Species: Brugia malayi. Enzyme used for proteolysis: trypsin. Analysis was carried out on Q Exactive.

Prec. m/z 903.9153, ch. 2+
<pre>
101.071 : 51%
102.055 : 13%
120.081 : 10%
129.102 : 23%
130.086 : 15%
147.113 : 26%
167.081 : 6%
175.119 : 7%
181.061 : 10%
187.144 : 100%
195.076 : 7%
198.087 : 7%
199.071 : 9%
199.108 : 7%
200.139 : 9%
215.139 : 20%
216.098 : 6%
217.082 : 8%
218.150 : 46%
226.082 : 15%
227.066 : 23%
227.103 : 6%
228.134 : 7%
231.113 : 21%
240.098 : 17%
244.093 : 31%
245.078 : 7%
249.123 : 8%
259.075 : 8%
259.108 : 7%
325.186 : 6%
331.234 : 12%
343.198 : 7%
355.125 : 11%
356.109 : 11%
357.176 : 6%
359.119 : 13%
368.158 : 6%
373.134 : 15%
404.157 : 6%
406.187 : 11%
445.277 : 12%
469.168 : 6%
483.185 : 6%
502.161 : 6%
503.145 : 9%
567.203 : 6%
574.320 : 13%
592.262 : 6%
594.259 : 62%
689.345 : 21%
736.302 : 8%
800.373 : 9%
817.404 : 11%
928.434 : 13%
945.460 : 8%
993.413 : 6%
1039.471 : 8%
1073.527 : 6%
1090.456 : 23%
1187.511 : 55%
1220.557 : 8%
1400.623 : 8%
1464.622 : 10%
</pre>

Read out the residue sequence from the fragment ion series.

The precursor ion at m/z 903.9153 carries charge 2+, so its neutral mass is 1805.816 Da.

With water plus a proton (19.018) as the starting point, the y ladder from the C-terminus reads:
y1 147.113: +128.095 = K
y2 218.150: +71.037 = A
y3 331.234: +113.084 = L/I
y4 445.277: +114.043 = N
y5 574.320: +129.043 = E
y6 689.345: +115.025 = D
y7 817.404: +128.059 = Q
y8 945.460: +128.056 = Q
y9 1073.527: +128.067 = Q
y10 1220.557: +147.030 = M(+15.99)
y12 1464.622: +244.065 = a gap that could be D + E
From the final y ion to the whole peptide (MH+): 342.20 = an open gap

b series (read from the N-terminus; start 1.007, a proton):
b2 215.139: +214.132 = a gap that could be L/I + T
b3 343.198: +128.059 = Q

Putting the steps together: [214.132]Q[244.065]M(ox)QQQDENLAK. This is not a full sequence. L stands for leucine or isoleucine, which have the same mass.

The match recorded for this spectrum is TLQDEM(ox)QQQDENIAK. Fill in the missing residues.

TL weighs 214.132, for the gap of 214.132.
DE weighs 244.070, for the gap of 244.065.
Total: 1805.810 Da calculated, 1805.816 Da from the precursor.

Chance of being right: 99%
Peak labels: 147.113 (y1), 218.150 (y2), 331.234 (y3), 445.277 (y4), 574.320 (y5), 689.345 (y6), 817.404 (y7), 945.460 (y8), 1073.527 (y9), 1220.557 (y10), 1464.622 (y12), 215.139 (b2), 343.198 (b3), 129.102 (y1-H2O), 130.086 (y1-NH3), 200.139 (y2-H2O), 800.373 (y7-NH3), 928.434 (y8-NH3), 1400.623 (y12-CH4SO), 325.186 (b3-H2O), 187.144 (a2), 355.125 (internal QDE-H2O), 357.176 (internal LQD), 359.119 (internal DEN), 373.134 (internal QDE), 404.157 (internal M(ox)QQ), 101.071 (imm Q), 102.055 (imm E)